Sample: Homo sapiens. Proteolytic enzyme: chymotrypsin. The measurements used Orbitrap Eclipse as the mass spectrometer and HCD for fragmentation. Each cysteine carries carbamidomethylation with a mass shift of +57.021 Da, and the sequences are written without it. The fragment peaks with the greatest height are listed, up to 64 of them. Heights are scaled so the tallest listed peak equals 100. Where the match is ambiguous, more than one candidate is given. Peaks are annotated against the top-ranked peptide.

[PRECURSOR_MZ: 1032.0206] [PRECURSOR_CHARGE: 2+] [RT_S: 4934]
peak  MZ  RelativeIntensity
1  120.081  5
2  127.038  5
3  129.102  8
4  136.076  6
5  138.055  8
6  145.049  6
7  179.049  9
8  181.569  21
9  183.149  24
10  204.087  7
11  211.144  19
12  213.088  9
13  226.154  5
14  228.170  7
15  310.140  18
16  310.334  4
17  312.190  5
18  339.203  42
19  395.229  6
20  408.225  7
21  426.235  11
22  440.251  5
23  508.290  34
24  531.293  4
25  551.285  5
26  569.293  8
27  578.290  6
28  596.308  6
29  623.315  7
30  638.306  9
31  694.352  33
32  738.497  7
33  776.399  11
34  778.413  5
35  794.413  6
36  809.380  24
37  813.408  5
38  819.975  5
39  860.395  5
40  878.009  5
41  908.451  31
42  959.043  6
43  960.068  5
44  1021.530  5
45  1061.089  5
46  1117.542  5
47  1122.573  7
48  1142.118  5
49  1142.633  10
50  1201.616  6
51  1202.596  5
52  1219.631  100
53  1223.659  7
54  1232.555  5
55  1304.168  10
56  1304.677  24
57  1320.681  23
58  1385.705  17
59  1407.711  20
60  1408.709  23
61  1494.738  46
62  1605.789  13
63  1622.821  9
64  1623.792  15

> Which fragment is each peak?
508.290  y4
623.315  y5 +D
694.352  y6 +A
809.380  y7 +D
908.451  y8 +V
1021.530  y9 +I
1122.573  y10 +T
1219.631  y11 +P
1320.681  y12 +T
1407.711  y13 +S
1494.738  y14 +S
569.293  b5
1201.616  y11-H2O
1202.596  y11-NH3
1605.789  y15-NH3
213.088  b2-H2O
310.140  b3-H2O
551.285  b5-H2O
183.149  internal PL-CO
211.144  internal PL
312.190  internal TPL
339.203  internal PLQ
426.235  internal PLQS
440.251  internal TPLQ
136.076  Imm-Y
1408.709  y13 M+1

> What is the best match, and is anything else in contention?
ETPLQSSTPTIVDADGRIY
Estimated confidence: 0.99
Other possibilities: none found

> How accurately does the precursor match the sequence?
Error in ppm: +2.3 (calculated m/z 1032.0182).

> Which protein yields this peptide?
Pyruvate dehydrogenase phosphatase regulatory subunit, mitochondrial (PDPR, Q8NCN5), residues 274 to 292.

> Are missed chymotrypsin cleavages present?
The enzyme failed to cut after L4, giving a count of 1.

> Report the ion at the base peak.
Peak at m/z 1219.631, assigned y11: the last 11 residues (PTIVDADGRIY), charge 1+.